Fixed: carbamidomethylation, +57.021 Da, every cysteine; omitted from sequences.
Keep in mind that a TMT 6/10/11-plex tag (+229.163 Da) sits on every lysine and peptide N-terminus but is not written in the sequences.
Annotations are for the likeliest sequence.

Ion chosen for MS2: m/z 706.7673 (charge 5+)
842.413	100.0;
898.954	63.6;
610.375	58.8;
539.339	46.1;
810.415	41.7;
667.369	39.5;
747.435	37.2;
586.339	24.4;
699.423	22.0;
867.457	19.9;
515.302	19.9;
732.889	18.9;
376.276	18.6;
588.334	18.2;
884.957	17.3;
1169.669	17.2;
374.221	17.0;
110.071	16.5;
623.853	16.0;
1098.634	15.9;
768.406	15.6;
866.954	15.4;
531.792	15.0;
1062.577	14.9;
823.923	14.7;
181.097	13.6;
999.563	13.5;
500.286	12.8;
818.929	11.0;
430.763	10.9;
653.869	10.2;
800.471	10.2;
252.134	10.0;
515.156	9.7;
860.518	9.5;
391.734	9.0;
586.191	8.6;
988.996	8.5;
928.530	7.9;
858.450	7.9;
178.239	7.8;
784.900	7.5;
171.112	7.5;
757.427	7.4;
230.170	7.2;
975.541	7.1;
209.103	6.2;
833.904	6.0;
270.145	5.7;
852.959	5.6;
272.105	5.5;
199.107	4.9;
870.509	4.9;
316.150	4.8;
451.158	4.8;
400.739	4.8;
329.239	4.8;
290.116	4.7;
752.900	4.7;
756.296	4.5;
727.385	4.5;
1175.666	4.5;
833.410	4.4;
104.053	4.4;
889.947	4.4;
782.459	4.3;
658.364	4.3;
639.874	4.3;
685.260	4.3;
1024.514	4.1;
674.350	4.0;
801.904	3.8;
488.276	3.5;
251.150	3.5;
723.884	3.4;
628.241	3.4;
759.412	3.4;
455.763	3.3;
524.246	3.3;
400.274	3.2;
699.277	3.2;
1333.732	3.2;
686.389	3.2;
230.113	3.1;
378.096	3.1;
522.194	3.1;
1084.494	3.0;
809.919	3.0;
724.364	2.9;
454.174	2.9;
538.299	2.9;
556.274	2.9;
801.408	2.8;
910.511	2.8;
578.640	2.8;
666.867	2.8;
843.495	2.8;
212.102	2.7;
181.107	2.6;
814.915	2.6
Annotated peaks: y1 +K (376.276), y2 +Y (539.339), y3 +A (610.375), y4 +H (747.435), y4 2+ (374.221), y5 +L (860.518), y5 2+ (430.763), y6 +D (975.541), y6 2+ (488.276), y7 +S (1062.577), y7 2+ (531.792), y8 +L (1175.666), y8 2+ (588.334), y9 2+ +A (623.853), y10 +S (1333.732), y10 2+ (667.369), y11 2+ +M (732.889), y12 2+ +A (768.406), y13 2+ +T (818.929), y14 2+ +P (867.457), y14 3+ (578.640), b1 +V (329.239), b2 +A (400.274), b3 +D (515.302), b4 +A (586.339), b5 +L (699.423), b6 +T (800.471), b7 +Q (928.530), b8 +A (999.563), b9 +V (1098.634), b10 +A (1169.669), b11 2+ +H (653.869), b12 2+ +M(+15.99) (727.385), b13 2+ +D (784.900), b14 2+ +D (842.413), b15 2+ +L (898.954), y5-NH3 (843.495), y10-H2O 2+ (658.364), y11-H2O 2+ (723.884), y13-H2O 2+ (809.919), y13-NH3 2+ (810.415), y14-H2O 2+ (858.450), b6-H2O (782.459), b7-H2O (910.511), b14-H2O 2+ (833.410), b14-NH3 2+ (833.904), b15-H2O 2+ (889.947), b17-H2O 2+ (988.996), b18-H2O 2+ (1024.514), int. AV (171.112), int. PT-H2O (181.097), int. AH-CO (181.107), int. PT (199.107), int. AH (209.103), int. TQ-H2O (212.102), int. TQ (230.113), int. LH (251.150), int. PTA-H2O (252.134), int. PTA (270.145), int. AMS-H2O (272.105), int. AMS (290.116), int. LSD (316.150), int. M(+15.99)DD (378.096), int. HM(+15.99)DD (515.156), immonium M (104.053), immonium H (110.071), whole tag (230.170)
Assignment: VADALTQAVAHM(+15.99)DDLPTAMSALSDLHAYK
Confidence in the match: 0.99
Could also be: none found
Mods: oxidation on M12; Formula: C148[13C]8H251N37[15N]2O49S2; Calculated monoisotopic mass: 3528.7998 Da; Matched intensity: 83%; Bonds covered: 28 of 28; Measured neutral mass: 3528.800 Da; Stretches of unproven order: none

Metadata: Origin (species): Felis catus. Recorded for this sample: material: kidney medulla. Proteins were digested with trypsin. Which instrument? Orbitrap Fusion Lumos.